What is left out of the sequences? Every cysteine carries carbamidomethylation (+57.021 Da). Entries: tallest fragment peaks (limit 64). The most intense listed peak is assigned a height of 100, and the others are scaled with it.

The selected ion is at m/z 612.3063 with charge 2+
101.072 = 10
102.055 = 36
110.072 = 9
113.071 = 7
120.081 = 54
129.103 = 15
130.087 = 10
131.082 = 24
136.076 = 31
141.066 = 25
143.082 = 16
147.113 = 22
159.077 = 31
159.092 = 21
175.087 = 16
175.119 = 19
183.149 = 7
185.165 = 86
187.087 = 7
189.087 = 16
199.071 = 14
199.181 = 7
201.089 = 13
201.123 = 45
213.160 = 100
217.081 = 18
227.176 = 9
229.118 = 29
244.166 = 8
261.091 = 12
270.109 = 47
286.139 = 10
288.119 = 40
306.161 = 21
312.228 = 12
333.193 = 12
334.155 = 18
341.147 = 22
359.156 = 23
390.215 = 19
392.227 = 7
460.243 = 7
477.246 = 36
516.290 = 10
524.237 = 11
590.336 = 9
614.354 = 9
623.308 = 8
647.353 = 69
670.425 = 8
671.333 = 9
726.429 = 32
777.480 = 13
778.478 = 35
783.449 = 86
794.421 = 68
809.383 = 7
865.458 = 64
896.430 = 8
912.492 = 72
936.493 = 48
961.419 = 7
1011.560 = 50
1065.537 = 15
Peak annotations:
102.055  immonium E
120.081  immonium F
129.103  y1-H2O
130.087  y1-NH3
131.082  a2
141.066  b2-H2O
143.082  internal-AA
147.113  y1
159.077  b2
159.092  immonium W
189.087  internal-SE-CO
199.071  internal-SE-H2O
201.089  internal-EA
201.123  internal-LS
217.081  internal-SE
270.109  b3-H2O
288.119  b3
333.193  y2
341.147  b4-H2O
359.156  b4
390.215  y3
460.243  y9-NH3^2+
477.246  y4
590.336  y5
647.353  y6
794.421  y7
865.458  y8
936.493  y9
1065.537  y10
Proposed sequence: ASEAAFGLSGWK 0.99
Modifications: none; Chemical formula: C56H82N14O17; Monoisotopic mass: 1222.5982 Da; Error: -0.2 ppm; Bond coverage: 10 of 11; From protein: Queuosine 5'-phosphate N-glycosylase/hydrolase (QNG1, E1C455); Protein positions: 39-50; Organism: Gallus gallus; Order not fixed by the main ion series: A1-S2
Probably co-isolated: VLVEGPLNNLR/2 at m/z 612.36, with y1 175.119, b2 213.160, b3 312.228, y4 516.290, y6 726.429, y7 783.449, y8 912.492, y9 1011.560

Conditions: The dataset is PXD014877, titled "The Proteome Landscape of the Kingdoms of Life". Recorded for this sample: organism: Gallus gallus; fraction: high-pH fraction 7. Proteins were cut into peptides with trypsin. Measured on Q Exactive (HCD).